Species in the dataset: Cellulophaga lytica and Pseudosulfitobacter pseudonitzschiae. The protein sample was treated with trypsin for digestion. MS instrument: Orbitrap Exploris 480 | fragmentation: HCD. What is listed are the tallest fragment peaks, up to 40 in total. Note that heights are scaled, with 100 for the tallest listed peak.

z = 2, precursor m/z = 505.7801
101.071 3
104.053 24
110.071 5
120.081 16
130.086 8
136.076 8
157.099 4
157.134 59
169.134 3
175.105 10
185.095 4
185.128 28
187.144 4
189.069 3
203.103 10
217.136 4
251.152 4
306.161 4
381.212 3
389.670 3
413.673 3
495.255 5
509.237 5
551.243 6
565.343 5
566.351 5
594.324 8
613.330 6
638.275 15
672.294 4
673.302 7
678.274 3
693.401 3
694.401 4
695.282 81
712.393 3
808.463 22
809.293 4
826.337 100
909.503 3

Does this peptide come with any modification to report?
Negative.

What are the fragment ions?
381.212 y3 +SFK
495.255 y4 +N
594.324 y5 +V
808.463 y7 +IT
909.503 y8 +T
203.103 b2 +TT
130.086 y1-NH3
185.095 b2-H2O
120.081 imm. F

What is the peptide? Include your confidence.
1. TTITVNSFK, 0.99

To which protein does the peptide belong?
Outer membrane lipoprotein carrier protein LolA (Celly_3035, F0RDB0, Cellulophaga lytica), residues 178 to 186.

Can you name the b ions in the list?
b2.

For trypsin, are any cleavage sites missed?
There are none.